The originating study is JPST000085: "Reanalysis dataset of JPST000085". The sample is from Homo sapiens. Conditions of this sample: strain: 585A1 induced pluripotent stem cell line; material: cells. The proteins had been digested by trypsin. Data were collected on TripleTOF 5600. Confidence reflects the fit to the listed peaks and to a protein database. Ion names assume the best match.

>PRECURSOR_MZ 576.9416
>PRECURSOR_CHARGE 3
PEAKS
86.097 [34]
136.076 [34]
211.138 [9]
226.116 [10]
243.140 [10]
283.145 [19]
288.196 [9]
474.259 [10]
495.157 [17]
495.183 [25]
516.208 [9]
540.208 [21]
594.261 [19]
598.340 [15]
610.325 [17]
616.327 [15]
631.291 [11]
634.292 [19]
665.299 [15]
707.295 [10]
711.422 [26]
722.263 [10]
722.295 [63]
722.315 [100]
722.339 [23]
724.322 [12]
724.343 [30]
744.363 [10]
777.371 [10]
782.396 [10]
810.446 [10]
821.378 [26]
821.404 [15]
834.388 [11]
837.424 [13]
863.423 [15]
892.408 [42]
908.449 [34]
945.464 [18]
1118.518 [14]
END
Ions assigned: [(86.097, "Imm-L/I"), (136.076, "Imm-Y"), (495.183, "y3"), (540.208, "int(YFND)"), (665.299, "y5"), (707.295, "b6-NH3"), (722.315, "y6"), (724.322, "b6"), (821.378, "y7"), (837.424, "b7"), (892.408, "y8"), (908.449, "b8")]
Sequences that fit:
#1 LAYFNDIAVGAVC[Carbamidomethyl]C[Carbamidomethyl]R (0.90)
Error: -5.4 ppm | Cleavages seen: 6 of 14 | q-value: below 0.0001 | Protein match: N-alpha-acetyltransferase 50 (NAA50, Q9GZZ1) | Protein positions: 48-62 | Precursor neutral mass: 1727.803 Da